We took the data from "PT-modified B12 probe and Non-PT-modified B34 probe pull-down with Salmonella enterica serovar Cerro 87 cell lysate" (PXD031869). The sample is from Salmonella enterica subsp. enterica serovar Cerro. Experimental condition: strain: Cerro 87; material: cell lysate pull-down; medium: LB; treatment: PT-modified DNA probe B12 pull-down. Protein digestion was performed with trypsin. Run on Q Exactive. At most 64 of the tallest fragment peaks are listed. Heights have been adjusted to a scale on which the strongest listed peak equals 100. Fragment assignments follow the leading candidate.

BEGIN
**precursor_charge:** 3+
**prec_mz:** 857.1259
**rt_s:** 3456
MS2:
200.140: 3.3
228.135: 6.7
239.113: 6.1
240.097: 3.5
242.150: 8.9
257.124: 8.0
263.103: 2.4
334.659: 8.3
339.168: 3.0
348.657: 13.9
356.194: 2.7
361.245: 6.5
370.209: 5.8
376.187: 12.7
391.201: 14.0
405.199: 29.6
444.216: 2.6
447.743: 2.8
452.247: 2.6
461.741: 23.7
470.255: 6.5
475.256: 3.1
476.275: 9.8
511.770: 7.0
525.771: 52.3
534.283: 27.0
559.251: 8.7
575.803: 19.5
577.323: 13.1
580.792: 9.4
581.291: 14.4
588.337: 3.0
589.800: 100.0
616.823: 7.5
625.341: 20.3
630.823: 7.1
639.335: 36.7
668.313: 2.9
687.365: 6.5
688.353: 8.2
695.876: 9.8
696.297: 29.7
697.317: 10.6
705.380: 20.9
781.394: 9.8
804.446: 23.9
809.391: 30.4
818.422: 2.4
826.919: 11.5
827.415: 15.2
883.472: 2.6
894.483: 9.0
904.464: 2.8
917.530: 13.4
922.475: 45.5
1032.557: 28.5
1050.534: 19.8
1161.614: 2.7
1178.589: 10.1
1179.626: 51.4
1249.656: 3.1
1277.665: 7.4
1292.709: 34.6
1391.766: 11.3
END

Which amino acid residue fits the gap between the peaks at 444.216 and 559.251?
The gap comes to 115.035. The residue that fits is aspartate (D), residue mass 115.027.

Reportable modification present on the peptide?
No, there is none to report.

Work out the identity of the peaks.
m/z 361.245: y3 +TIK
m/z 476.275: y4 +D
m/z 577.323: y5 +T
m/z 705.380: y6 +Q
m/z 804.446: y7 +V
m/z 917.530: y8 +L
m/z 1032.557: y9 +D
m/z 1179.626: y10 +F
m/z 1292.709: y11 +L
m/z 1249.656: y21^2
m/z 444.216: b4
m/z 559.251: b5 +D
m/z 348.657: b6^2 +H
m/z 809.391: b7 +L
m/z 405.199: b7^2
m/z 922.475: b8 +L
m/z 461.741: b8^2
m/z 1050.534: b9 +Q
m/z 525.771: b9^2
m/z 1178.589: b10 +Q
m/z 589.800: b10^2
m/z 1277.665: b11 +V
m/z 639.335: b11^2
m/z 695.876: b12^2 +L
m/z 826.919: b14^2 +FD
m/z 883.472: b15^2 +L
m/z 687.365: y6-H2O
m/z 688.353: y6-NH3
m/z 1161.614: y10-H2O
m/z 904.464: b8-H2O
m/z 580.792: b10-H2O^2
m/z 581.291: b10-NH3^2
m/z 630.823: b11-NH3^2
m/z 781.394: a7
m/z 894.483: a8
m/z 200.140: int. QV-CO
m/z 228.135: int. QV
m/z 242.150: int. LQ
m/z 257.124: int. QQ
m/z 263.103: int. FD
m/z 356.194: int. QQV
m/z 370.209: int. LQQ
m/z 376.187: int. LFD
m/z 475.256: int. VLFD
m/z 827.415: b14^2 iso1

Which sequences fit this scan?
1. ATDRDHLLQQVLFDLVQTDTIK 99%